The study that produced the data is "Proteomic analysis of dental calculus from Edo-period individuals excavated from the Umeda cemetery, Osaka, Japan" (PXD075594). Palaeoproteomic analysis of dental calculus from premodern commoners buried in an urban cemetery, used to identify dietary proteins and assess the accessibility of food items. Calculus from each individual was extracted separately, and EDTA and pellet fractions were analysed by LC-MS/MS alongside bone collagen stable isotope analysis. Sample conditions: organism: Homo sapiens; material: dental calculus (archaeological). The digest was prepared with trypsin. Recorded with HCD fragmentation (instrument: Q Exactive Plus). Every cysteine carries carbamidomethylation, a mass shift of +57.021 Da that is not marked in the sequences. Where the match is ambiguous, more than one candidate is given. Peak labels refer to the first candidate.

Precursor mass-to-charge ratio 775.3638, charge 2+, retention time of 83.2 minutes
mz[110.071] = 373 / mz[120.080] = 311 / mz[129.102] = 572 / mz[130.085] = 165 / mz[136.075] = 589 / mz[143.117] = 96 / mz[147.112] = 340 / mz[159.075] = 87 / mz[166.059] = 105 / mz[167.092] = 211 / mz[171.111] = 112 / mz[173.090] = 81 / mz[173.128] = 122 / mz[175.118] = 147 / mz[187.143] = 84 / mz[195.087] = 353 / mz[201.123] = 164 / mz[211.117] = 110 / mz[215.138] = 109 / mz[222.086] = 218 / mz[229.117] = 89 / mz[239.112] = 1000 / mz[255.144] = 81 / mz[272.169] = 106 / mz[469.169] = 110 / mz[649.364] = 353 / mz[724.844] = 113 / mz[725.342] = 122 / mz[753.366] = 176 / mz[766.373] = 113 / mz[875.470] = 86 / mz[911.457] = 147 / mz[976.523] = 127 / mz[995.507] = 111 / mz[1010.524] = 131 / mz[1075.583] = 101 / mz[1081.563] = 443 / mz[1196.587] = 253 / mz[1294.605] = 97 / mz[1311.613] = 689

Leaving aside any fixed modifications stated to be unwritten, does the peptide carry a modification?
Yes, record deamidation on N3.

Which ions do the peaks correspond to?
110.071 immonium H | 120.080 immonium F | 136.075 immonium Y | 143.117 int(AV-CO) | 171.111 int(AV) | 175.118 y1 | 201.123 int(DI-CO) | 211.117 a2 | 229.117 int(DI) | 239.112 b2 | 255.144 y2-NH3 | 272.169 y2 | 469.169 b4 | 649.364 y5 | 724.844 y12++ | 725.342 y12++ isotope | 911.457 y7 | 1010.524 y8 | 1081.563 y9 | 1196.587 y10 | 1311.613 y11

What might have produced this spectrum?
- THN[+0.9840]DAVFDIYTPR (near certain, 99%)